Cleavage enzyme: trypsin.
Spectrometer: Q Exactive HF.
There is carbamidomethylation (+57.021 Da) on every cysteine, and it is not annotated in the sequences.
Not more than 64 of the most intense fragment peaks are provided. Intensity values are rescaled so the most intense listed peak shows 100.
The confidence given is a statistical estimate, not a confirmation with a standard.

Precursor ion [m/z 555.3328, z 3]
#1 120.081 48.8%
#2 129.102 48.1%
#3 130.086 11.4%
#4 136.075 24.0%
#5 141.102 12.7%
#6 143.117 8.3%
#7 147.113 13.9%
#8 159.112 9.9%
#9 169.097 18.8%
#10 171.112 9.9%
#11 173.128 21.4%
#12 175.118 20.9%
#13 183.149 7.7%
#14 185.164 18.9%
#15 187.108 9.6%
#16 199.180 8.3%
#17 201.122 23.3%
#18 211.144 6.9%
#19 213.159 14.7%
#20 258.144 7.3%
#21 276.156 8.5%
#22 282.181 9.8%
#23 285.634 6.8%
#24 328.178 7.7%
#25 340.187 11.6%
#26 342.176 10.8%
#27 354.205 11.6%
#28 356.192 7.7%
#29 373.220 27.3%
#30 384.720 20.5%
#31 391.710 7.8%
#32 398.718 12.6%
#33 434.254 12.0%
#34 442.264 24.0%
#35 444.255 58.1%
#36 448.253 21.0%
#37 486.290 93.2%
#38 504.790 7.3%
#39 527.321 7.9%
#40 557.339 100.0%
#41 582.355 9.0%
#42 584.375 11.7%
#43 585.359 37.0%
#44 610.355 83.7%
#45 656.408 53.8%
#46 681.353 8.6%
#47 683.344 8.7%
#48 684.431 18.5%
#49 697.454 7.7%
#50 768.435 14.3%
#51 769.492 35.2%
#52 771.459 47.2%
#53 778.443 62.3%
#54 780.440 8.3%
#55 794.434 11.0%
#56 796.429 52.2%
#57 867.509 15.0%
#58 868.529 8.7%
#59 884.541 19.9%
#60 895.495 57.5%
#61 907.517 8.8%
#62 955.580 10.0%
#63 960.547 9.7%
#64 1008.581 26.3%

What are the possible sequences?
LSRGDGPIVLVLAPTR (0.99)

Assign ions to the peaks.
y1 at 175.118; y3 at 373.220; y4 at 444.255; y5 at 557.339; y6 at 656.408; y7 at 769.492; b2 at 201.122; b7 at 683.344; b7++ at 342.176; b8 at 796.429; b8++ at 398.718; b9 at 895.495; b9++ at 448.253; b10 at 1008.581; b10++ at 504.790; y3-NH3 at 356.192; a2 at 173.128; a8 at 768.435; internal-LAP at 282.181
Apparently also in the isolation window: KAELPAPALSVVPLEK (3+), giving y1 at 147.113; y2 at 276.156; b4 at 442.264; y4 at 486.290; y5 at 585.359; b6 at 610.355; y6 at 684.431; y7 at 771.459; b8 at 778.443; y8 at 884.541; y9 at 955.580